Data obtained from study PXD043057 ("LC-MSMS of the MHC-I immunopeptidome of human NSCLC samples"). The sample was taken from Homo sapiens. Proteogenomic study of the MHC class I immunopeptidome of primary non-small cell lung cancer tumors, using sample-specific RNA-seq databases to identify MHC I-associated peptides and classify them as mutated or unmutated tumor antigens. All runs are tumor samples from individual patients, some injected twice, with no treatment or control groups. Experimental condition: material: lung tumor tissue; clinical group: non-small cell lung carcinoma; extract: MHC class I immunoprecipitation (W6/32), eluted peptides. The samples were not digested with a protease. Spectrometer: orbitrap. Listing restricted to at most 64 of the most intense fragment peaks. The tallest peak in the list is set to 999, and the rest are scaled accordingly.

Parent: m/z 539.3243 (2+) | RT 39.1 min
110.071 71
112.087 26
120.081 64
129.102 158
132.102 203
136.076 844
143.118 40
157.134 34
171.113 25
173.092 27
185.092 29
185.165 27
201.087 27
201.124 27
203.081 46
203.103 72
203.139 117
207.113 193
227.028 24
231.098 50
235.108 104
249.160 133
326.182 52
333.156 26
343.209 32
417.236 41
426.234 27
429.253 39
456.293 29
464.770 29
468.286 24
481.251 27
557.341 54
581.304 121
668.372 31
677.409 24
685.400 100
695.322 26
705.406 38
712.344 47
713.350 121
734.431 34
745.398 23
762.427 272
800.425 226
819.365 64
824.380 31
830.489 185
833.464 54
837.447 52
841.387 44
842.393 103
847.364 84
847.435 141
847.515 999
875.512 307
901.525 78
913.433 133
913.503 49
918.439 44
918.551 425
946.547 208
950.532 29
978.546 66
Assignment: KRKEYGIAL
Probability correct: 98%
Also possible: none found
Mods: none; Chemical formula: C49H84N14O13; Error: -0.2 ppm; Matched intensity: 52%; Bond coverage: 4 of 8; Observed mass: 1076.634 Da; Residues the ladder does not order: K1-Y5
Peak annotations: {"112.087": "imm(R-NH3)", "132.102": "y1", "136.076": "imm(Y)", "203.139": "y2", "429.253": "b7-H2O++", "464.770": "b8-H2O++", "677.409": "a5", "705.406": "b5", "734.431": "a6", "745.398": "b6-NH3", "762.427": "b6", "847.515": "a7", "875.512": "b7", "918.551": "a8", "946.547": "b8"}